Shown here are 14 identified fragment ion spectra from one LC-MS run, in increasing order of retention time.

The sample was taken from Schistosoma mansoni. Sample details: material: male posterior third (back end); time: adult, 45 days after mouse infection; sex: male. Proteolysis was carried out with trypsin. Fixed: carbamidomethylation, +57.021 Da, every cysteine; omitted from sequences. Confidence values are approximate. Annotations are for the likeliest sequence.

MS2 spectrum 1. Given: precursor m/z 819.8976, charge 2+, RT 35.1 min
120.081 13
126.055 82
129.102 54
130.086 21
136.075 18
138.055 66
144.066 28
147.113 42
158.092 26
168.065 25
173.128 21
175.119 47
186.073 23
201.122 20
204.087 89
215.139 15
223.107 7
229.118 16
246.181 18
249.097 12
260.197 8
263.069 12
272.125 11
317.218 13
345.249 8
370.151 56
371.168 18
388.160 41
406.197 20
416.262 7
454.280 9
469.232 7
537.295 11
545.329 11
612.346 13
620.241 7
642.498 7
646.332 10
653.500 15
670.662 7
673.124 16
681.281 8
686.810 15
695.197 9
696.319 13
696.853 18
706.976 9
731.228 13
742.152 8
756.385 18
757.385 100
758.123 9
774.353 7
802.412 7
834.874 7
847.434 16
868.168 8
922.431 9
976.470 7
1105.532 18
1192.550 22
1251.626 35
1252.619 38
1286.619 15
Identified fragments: y1-H2O = 129.102; y1-NH3 = 130.086; imm. Y = 136.075; y1 = 147.113; a2 = 223.107; y2 = 260.197; y3 = 317.218; b3-H2O = 370.151; b3 = 388.160; y4 = 454.280; y6 = 612.346; y12 = 1251.626; y12 13C = 1252.619
Proposed peptide: SYHPAENLDASHGIK - highly likely, 90%

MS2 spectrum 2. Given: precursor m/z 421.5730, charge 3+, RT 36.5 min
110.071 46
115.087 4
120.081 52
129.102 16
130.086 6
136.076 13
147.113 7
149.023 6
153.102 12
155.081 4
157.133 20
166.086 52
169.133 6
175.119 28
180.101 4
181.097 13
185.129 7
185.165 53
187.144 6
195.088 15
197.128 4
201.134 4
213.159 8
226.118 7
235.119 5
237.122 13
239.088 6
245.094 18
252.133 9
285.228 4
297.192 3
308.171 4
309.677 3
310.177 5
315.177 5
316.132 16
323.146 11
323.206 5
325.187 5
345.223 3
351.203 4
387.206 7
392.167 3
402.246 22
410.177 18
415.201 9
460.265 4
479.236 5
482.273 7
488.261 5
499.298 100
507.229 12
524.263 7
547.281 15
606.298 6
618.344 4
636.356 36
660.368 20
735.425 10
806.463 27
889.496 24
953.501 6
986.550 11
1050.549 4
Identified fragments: imm. H = 110.071; internal-PG = 155.081; y1 = 175.119; a2 = 185.165; b2 = 213.159; internal-PGA = 226.118; internal-HP = 235.119; internal-PM[+15.9949] = 245.094; internal-AVH = 308.171; internal-PM[+15.9949]A = 316.132; internal-PGAV = 325.187; y3 = 345.223; y4 = 402.246; internal-PM[+15.9949]AV = 415.201; y5-NH3 = 482.273; y5 = 499.298; y6 = 636.356; y7 = 735.425; y8 = 806.463; y9-CH4SO = 889.496; y9 = 953.501; y10-CH4SO = 986.550; y10 = 1050.549
Proposed peptide: VIPM[+15.9949]AVHPGAVR - almost certain, 99%

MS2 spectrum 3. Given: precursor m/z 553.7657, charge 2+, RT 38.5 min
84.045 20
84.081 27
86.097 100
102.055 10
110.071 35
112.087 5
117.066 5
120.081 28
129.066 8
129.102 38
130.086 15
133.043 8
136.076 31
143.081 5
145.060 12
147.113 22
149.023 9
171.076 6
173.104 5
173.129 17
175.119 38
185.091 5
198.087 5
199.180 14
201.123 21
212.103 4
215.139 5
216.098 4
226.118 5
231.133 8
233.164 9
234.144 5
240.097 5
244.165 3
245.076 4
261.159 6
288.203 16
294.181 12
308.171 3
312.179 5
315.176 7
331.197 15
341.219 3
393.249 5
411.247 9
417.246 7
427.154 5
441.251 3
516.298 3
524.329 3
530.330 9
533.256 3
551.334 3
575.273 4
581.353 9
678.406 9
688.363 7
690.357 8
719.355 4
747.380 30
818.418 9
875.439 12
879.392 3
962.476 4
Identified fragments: imm. E-H2O = 84.045; imm. L/I = 86.097; imm. E = 102.055; imm. R-NH3 = 112.087; a2 = 117.066; imm. C(cam) = 133.043; b2 = 145.060; y1 = 175.119; internal-SGA-H2O = 198.087; internal-SGA = 216.098; y2 = 288.203; y3 = 417.246; y4 = 530.330; y5 = 690.357; y6 = 747.380; y7 = 818.418; y8 = 875.439; y9 = 962.476
Proposed peptide: GSSGAGCLELR - almost certain, 99%
Another precursor seems to contribute: LLCSVSDPSK (2+, m/z 553.28): y1 = 147.113; y2 = 234.144; y3 = 331.197; y5 = 533.256; y7 = 719.355; y8 = 879.392

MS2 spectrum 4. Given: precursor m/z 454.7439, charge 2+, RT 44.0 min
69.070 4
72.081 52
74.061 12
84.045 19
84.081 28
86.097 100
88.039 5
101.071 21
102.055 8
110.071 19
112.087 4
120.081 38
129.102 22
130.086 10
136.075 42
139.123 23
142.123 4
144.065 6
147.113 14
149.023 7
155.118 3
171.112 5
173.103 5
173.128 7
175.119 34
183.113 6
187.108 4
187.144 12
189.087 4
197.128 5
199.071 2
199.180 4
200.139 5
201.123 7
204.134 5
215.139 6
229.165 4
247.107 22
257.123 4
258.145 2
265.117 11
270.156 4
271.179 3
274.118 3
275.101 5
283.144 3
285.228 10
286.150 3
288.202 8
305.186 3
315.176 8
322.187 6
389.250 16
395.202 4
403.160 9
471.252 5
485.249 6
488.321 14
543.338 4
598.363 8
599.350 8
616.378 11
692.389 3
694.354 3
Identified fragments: imm. V = 72.081; imm. T = 74.061; imm. E-H2O = 84.045; imm. L/I = 86.097; imm. Q = 101.071; a1 = 102.055; imm. R-NH3 = 112.087; imm. Y = 136.075; internal-VT-CO = 173.128; y1 = 175.119; internal-VT-H2O = 183.113; internal-TL-CO = 187.144; internal-TL-H2O = 197.128; internal-VT = 201.123; internal-TL = 215.139; a2 = 265.117; y2-NH3 = 271.179; b2-H2O = 275.101; y2 = 288.202; y3 = 389.250; b3-H2O = 403.160; y4 = 488.321; y5-H2O = 598.363; y5-NH3 = 599.350; y5 = 616.378
Proposed peptide: EYQVTLR - highly likely, 90%

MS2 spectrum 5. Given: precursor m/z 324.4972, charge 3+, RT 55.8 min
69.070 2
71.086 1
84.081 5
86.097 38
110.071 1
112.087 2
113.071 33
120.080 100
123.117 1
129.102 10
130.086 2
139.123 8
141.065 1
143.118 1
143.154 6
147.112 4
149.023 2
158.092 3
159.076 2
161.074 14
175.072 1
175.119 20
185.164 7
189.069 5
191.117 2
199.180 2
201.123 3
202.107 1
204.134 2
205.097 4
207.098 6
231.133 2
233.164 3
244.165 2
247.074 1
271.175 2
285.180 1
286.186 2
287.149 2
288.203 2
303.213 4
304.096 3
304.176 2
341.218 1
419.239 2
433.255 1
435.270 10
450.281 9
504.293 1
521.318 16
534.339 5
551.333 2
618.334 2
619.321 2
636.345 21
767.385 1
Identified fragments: imm. K-NH3 = 84.081; imm. R-NH3 = 112.087; imm. F = 120.080; y1-NH3 = 158.092; internal-GM-CO = 161.074; y1 = 175.119; internal-GM = 189.069; b2 = 205.097; internal-MD = 247.074; y2-NH3 = 286.186; y2 = 303.213; internal-GMD = 304.096; y3-NH3 = 433.255; y3 = 450.281; y4-NH3 = 504.293; y4 = 521.318; y5-H2O = 618.334; y5-NH3 = 619.321; y5 = 636.345; y6 = 767.385
Proposed peptide: FGMDAFKR - almost certain, 99%

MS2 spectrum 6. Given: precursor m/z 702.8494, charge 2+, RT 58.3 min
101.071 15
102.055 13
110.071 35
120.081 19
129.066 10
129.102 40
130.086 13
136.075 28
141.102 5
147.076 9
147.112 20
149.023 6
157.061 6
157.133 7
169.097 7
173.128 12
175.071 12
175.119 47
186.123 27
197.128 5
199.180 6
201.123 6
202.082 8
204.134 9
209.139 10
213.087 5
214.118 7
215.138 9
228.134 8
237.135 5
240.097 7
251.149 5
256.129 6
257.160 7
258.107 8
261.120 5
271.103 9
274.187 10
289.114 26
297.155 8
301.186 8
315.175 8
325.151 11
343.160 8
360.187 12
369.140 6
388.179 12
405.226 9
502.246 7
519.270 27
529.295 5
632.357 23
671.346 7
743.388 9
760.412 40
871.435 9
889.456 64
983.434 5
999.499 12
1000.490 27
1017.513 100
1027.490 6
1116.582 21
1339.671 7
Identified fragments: imm. Q = 101.071; imm. E = 102.055; a2 = 147.076; b2-H2O = 157.061; b2 = 175.071; y1 = 175.119; internal-NV-CO = 186.123; internal-SN = 202.082; internal-NV = 214.118; internal-VQ = 228.134; internal-QE-H2O = 240.097; y2-NH3 = 257.160; internal-QE = 258.107; a3 = 261.120; b3-H2O = 271.103; y2 = 274.187; b3 = 289.114; a4 = 360.187; b4 = 388.179; y3 = 405.226; y4-NH3 = 502.246; y4 = 519.270; y5 = 632.357; y6-NH3 = 743.388; y6 = 760.412; y7 = 889.456; b9-NH3 = 983.434; y8-H2O = 999.499; y8-NH3 = 1000.490; y8 = 1017.513; y9 = 1116.582
Proposed peptide: SSNVQEQINMVR - almost certain, 99%

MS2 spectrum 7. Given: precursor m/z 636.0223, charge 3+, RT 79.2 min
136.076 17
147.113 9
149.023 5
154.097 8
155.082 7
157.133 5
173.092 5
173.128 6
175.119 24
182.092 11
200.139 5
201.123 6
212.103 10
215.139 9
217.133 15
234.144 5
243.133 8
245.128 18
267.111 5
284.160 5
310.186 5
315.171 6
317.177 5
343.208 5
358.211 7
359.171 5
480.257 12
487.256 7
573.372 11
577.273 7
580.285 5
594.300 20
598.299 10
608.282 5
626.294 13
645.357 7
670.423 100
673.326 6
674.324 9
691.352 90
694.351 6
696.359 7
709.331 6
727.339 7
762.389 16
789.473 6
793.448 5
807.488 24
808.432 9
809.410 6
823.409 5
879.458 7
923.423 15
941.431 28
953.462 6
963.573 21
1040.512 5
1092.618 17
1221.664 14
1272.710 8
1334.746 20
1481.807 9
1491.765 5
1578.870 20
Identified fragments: y1 = 175.119; b2-H2O = 182.092; internal-PSV = 284.160; b3-H2O = 310.186; b6^2+ = 343.208; internal-PFL = 358.211; internal-PFLE = 487.256; y5 = 573.372; y6 = 670.423; y7-H2O = 789.473; y7 = 807.488; b15-NH3^2+ = 808.432; y9 = 963.573; y10 = 1092.618; y11 = 1221.664; y12 = 1334.746; y13 = 1481.807; y14 = 1578.870
Proposed peptide: QAKPFLEEGVHPSVIVR - almost certain, 99%

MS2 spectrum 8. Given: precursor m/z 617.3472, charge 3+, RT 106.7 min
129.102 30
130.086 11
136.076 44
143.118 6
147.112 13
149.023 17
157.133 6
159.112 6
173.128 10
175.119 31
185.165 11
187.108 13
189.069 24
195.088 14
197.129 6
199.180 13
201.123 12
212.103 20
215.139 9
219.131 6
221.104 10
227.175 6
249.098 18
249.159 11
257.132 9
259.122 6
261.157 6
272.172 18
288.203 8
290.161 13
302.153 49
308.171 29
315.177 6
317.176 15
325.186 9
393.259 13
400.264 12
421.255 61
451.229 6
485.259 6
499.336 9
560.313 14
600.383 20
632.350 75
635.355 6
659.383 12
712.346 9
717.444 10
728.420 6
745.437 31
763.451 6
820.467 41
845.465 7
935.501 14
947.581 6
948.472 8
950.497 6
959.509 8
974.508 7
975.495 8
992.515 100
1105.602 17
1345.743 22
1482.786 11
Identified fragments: imm. Y = 136.076; internal-TV-CO = 173.128; y1 = 175.119; b2 = 195.088; internal-LI-CO = 199.180; internal-TV = 201.123; internal-PN = 212.103; internal-LI = 227.175; y2 = 272.172; b3-H2O = 290.161; b3 = 308.171; internal-IPN = 325.186; a4 = 393.259; y3 = 400.264; b4 = 421.255; y4 = 499.336; y5 = 600.383; b6 = 632.350; a7 = 717.444; b7 = 745.437; y6 = 763.451; y7 = 820.467; y8 = 935.501; y9-H2O = 974.508; y9-NH3 = 975.495; y9 = 992.515; y10 = 1105.602
Proposed peptide: HGLIPNLIGDGYTVKPR - almost certain, 99%

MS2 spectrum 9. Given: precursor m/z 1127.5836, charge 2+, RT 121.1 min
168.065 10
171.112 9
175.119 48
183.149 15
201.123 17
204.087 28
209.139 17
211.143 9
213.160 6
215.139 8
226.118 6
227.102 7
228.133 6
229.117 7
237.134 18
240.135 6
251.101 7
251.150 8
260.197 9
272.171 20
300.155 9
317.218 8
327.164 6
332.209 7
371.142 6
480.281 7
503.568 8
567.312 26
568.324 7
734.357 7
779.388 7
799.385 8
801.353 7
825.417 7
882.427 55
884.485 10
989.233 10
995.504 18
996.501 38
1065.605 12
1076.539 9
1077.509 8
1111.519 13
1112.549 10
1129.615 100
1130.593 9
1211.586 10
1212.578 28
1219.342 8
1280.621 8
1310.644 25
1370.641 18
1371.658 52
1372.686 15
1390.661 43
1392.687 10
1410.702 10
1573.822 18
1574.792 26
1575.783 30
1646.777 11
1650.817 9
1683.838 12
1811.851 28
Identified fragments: b2-NH3 = 211.143; y2 = 260.197; y3 = 317.218; y4 = 480.281; y5 = 567.312; y8 = 882.427; y9 = 995.504; y11 = 1211.586; y12 = 1310.644; y13-NH3 = 1392.687
Proposed peptide: KVVSASCIVVTDIGEESYGLK - highly likely, 90%

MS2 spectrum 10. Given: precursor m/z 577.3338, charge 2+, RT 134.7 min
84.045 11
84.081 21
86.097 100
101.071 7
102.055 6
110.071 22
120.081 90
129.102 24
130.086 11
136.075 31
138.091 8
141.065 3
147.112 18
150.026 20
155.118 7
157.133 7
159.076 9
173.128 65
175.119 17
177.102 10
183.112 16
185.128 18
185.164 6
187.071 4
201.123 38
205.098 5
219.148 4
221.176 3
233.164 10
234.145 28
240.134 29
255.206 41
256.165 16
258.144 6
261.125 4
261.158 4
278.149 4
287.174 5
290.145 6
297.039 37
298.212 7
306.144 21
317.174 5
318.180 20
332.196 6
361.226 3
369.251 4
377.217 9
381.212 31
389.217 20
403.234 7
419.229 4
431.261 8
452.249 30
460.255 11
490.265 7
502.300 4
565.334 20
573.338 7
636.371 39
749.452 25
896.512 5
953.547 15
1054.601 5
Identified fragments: imm. K-NH3 = 84.081; imm. L/I = 86.097; imm. F = 120.081; y1-H2O = 129.102; y1-NH3 = 130.086; internal-TG-H2O = 141.065; y1 = 147.112; internal-IA-CO = 157.133; internal-TG = 159.076; a2 = 173.128; internal-GF-CO = 177.102; b2-H2O = 183.112; internal-IA = 185.128; b2 = 201.123; internal-GF = 205.098; internal-FI-CO = 233.164; y2 = 234.145; b3-H2O = 240.134; internal-ALA = 256.165; b3 = 258.144; internal-FI = 261.158; internal-IAL = 298.212; internal-TGF = 306.144; internal-GFI = 318.180; internal-FIA = 332.196; internal-IALA = 369.251; y3 = 381.212; internal-GFIA = 389.217; internal-ALAF = 403.234; internal-TGFI = 419.229; y4 = 452.249; y5 = 565.334; y6 = 636.371; y7 = 749.452; y9 = 953.547; y10 = 1054.601
Proposed peptide: VTGFIALAFSK - almost certain, 99%

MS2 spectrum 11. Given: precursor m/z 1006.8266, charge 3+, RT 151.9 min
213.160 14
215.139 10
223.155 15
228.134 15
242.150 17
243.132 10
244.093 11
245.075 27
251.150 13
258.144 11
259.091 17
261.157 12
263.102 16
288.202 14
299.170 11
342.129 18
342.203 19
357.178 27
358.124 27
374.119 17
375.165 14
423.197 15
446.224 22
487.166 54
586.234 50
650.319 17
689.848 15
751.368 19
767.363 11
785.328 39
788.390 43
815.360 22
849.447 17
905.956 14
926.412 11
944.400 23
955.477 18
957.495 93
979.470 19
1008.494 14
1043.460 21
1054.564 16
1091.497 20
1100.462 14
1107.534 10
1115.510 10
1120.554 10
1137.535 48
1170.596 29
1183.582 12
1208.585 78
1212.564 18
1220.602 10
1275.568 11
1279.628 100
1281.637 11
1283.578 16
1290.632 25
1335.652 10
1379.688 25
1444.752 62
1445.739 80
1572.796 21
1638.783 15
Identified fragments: internal-AAV = 242.150; y2-H2O = 258.144; internal-LQD = 357.178; y3 = 423.197; y4-CH4SO = 446.224; b14^2+ = 689.848; b7 = 767.363; y7 = 815.360; y16^2+ = 905.956; y8 = 944.400; y9-CH4SO = 979.470; y9 = 1043.460; y10-CH4SO = 1107.534; b11 = 1137.535; b12 = 1208.585; y23^2+ = 1212.564; b13 = 1279.628
Proposed peptide: IKESHGDIEGAAAVLQDLQVETFGSM[+15.9949]EK - highly likely, 90%

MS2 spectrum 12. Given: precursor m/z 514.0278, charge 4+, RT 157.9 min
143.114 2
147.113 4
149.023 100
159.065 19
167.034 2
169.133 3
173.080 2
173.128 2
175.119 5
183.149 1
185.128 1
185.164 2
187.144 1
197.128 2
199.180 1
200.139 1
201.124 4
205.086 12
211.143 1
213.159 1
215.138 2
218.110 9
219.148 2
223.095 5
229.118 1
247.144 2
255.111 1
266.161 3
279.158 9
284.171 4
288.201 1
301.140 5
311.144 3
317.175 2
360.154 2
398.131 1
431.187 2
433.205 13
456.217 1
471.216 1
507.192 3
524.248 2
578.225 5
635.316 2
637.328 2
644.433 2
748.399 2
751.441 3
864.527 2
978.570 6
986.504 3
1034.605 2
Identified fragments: y1 = 147.113; y2-H2O = 266.161; y2 = 284.171; y4 = 456.217; b4 = 507.192; b5 = 578.225; y9 = 1034.605
Proposed peptide: M[+15.9949]PFDALTNLVRPIIGDHK - highly likely, 90%

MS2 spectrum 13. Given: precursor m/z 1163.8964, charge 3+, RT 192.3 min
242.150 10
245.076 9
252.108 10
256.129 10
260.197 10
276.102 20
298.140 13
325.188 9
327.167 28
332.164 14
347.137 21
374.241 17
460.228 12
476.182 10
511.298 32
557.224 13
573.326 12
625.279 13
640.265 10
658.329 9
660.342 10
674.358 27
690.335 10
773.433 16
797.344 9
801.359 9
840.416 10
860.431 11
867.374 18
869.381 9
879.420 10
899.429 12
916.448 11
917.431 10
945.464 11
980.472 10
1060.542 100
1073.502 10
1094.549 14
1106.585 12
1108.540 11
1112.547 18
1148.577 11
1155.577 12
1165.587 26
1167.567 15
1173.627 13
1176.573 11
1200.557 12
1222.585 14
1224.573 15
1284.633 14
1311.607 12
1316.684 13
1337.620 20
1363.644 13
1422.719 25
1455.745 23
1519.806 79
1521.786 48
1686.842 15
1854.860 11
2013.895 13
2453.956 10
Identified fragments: internal-PTG = 256.129; y2 = 260.197; internal-PTGA = 327.167; b3 = 332.164; internal-AM[+15.9949]Q = 347.137; y3 = 374.241; internal-AM[+15.9949]QE = 476.182; y4 = 511.298; y5 = 674.358; y6 = 773.433; b7 = 867.374; y9 = 1060.542; y10 = 1173.627
Proposed peptide: LAM[+15.9949]QEFMILPTGASSFTEAM[+15.9949]QIGTEVYHNLK - highly likely, 85%; or something unlisted - less likely, 15%

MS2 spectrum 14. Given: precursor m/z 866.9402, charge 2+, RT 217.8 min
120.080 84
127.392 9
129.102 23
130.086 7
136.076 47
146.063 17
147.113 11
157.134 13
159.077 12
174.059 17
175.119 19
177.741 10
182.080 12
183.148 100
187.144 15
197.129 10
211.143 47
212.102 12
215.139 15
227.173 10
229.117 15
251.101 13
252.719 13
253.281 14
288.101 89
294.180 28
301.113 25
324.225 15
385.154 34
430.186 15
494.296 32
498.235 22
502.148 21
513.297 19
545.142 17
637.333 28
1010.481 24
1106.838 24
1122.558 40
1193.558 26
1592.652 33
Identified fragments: imm. F = 120.080; y1-H2O = 129.102; y1-NH3 = 130.086; a1 = 146.063; y1 = 147.113; b1 = 174.059; b2 = 288.101; y2 = 294.180; internal-PII = 324.225; b3 = 385.154; y4 = 494.296; b4 = 498.235; y10 = 1122.558
Proposed peptide: [+42.0106]-MNPIIIDDVADSLFK - almost certain, 99%